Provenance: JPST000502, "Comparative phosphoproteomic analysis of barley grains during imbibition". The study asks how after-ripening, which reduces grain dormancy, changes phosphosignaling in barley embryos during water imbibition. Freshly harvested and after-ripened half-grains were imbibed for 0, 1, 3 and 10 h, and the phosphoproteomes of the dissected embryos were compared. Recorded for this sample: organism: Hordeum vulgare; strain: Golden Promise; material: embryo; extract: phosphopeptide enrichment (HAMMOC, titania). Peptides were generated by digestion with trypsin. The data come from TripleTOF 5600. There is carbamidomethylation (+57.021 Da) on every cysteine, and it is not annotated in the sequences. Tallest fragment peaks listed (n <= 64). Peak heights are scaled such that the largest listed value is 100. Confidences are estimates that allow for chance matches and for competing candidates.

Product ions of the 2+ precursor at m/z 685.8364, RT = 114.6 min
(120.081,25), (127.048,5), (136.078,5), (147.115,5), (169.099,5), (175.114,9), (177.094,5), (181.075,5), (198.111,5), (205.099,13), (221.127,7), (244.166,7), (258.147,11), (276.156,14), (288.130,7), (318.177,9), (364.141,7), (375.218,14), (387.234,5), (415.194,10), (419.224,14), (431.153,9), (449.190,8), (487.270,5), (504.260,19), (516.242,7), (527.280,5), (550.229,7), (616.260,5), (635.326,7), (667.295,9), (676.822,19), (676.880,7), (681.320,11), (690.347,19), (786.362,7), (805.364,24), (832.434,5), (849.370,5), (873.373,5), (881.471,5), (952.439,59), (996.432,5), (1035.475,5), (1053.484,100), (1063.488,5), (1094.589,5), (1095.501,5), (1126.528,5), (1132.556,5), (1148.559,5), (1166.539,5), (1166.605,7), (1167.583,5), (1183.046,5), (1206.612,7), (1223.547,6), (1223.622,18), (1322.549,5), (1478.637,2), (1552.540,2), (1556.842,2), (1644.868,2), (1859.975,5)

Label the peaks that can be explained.
147.115: y1+ +K
276.156: y2+ +E
375.218: y3+ +V
504.260: y4+ +E
690.347: y5+ +W
805.364: y6+ +D
952.439: y7+ +F
1053.484: y8+ +T
205.099: b2+ +FG
318.177: b3+ +L
419.224: b4+ +T
681.320: b6+ +FD
996.432: b8+ +WE
1095.501: b9+ +V
258.147: y2-H2O+
1035.475: y8-H2O+
1148.559: y9-H2O+
849.370: b7-H2O+
676.822: prec-H2O++
415.194: int WEV
431.153: int DWE
550.229: int TFDW
120.081: Imm-F

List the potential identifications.
FGLTFDWEVEK 0.99

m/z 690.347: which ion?
The ion y5+ gives the peak at m/z 690.347; it corresponds to the last 5 residues (WEVEK), charge 1+.

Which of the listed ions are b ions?
b2, b3, b4, b6, b8 and b9.

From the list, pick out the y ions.
y1, y2, y3, y4, y5, y6, y7 and y8.

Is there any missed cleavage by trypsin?
None were missed.